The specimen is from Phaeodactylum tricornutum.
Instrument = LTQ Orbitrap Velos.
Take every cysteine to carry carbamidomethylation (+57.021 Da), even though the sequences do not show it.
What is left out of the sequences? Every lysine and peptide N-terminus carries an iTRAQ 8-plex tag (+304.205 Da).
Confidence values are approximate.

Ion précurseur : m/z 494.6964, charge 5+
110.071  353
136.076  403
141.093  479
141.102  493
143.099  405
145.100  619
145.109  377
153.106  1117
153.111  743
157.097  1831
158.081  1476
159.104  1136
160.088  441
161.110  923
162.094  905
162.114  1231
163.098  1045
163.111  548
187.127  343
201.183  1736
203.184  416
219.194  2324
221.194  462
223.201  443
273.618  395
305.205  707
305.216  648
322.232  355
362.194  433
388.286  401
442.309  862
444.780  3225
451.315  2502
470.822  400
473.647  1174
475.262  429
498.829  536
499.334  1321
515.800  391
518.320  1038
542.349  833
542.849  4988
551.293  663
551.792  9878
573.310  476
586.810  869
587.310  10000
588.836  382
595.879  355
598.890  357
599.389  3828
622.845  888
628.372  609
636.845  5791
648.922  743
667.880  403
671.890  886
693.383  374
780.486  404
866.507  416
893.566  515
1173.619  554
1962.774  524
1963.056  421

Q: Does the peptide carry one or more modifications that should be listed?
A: None to report.

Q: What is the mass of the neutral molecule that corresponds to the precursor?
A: Take the m/z, subtract 1.00728, multiply what remains by 5, and you get 2468.446 Da.

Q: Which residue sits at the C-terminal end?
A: K = lysine.

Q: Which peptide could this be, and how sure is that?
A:
  TDRPVNDAVISNKK (high, 99%)

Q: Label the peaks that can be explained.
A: 305.216 is tag ion; 442.309 is y2^2; 451.315 is y1; 499.334 is y3^2; 542.849 is y4^2; 551.792 is b7^2; 587.310 is b8^2; 599.389 is y5^2; 636.845 is b9^2; 648.922 is y6^2; 693.383 is b10^2; 1173.619 is b8

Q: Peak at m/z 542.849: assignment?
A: The ion observed at m/z 542.849 is y4^2. It represents the last 4 residues (SNKK), charge 2+.